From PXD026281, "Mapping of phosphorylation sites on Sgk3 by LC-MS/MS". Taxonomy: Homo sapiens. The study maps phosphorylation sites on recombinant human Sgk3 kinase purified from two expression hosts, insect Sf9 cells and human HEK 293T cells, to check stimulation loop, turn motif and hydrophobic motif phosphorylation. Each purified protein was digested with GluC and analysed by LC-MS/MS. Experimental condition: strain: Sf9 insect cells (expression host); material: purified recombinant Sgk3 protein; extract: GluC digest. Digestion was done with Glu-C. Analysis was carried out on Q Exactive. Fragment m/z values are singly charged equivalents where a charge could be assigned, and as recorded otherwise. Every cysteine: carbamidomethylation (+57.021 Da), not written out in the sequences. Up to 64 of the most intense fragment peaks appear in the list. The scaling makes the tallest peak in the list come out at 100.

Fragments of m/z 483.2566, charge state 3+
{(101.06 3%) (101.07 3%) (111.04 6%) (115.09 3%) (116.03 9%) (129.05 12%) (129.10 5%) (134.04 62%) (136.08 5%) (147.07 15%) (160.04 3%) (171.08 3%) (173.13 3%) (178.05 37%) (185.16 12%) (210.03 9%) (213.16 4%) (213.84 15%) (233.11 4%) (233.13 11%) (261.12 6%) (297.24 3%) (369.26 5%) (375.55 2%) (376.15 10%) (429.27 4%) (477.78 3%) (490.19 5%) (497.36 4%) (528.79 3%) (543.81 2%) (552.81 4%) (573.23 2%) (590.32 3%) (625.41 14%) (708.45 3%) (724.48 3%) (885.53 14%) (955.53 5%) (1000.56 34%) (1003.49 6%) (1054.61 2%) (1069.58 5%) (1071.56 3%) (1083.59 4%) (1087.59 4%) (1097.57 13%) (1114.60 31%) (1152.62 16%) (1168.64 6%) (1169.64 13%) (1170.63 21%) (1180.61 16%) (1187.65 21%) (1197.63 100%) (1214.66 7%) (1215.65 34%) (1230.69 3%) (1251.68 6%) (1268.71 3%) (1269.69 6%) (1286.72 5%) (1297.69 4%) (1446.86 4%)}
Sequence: VIRKQPYDNTVD
Confidence: 99%
Chemical formula: C63H102N18O21
Precursor error: +0.9 ppm
Bond coverage: 9 of 11
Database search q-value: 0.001
Protein match: Serine/threonine-protein kinase Sgk3 (SGK3, Q96BR1)
Neutral mass: 1446.748 Da
Stretches of unproven order: V1-I2, P6-Y7
Peaks accounted for: 101.07 [immonium Q]; 116.03 [y1-18]; 134.04 [y1]; 136.08 [immonium Y]; 185.16 [a2]; 213.16 [b2]; 233.11 [y2]; 233.13 [int PY-28]; 261.12 [int PY]; 369.26 [b3]; 376.15 [int PYD]; 490.19 [int PYDN]; 497.36 [b4]; 625.41 [b5]; 885.53 [b7]; 1000.56 [b8]; 1097.57 [b9-17]; 1114.60 [b9]; 1187.65 [a10]; 1197.63 [b10-18]; 1215.65 [b10]; 1297.69 [b11-17]